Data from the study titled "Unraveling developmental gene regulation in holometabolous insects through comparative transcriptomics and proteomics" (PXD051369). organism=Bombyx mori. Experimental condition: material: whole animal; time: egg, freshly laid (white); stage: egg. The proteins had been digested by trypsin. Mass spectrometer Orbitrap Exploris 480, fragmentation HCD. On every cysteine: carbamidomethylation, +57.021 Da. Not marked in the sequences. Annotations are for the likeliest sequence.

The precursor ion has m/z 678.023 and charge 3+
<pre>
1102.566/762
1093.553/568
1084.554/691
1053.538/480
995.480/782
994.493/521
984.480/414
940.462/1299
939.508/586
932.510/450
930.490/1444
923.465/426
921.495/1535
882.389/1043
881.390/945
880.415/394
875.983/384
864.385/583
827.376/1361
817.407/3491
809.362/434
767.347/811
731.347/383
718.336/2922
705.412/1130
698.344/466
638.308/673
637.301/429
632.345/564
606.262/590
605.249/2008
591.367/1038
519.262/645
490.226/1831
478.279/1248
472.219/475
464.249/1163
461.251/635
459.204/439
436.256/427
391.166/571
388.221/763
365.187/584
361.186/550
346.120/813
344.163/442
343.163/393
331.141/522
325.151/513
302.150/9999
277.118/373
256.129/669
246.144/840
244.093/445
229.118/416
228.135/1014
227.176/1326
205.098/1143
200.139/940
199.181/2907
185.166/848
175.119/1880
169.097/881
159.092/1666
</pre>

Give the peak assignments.
y1 +R = 175.119 | y3 +AD = 361.186 | y4 +E = 490.226 | y5 +D = 605.249 | y6 +L = 718.336 | y7 +V = 817.407 | y8 +I = 930.490 | y9 +Y = 1093.553 | b4 = 478.279 | b5 +I = 591.367 | b6 +N = 705.412 | b8 +FS = 939.508 | b9 +Y = 1102.566 | y4-H2O = 472.219 | b4-NH3 = 461.251 | b8-H2O = 921.495 | b9-H2O = 1084.554

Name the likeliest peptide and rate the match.
HLNIINFSYIVLDEADR
Certainty: 0.99
Next best: -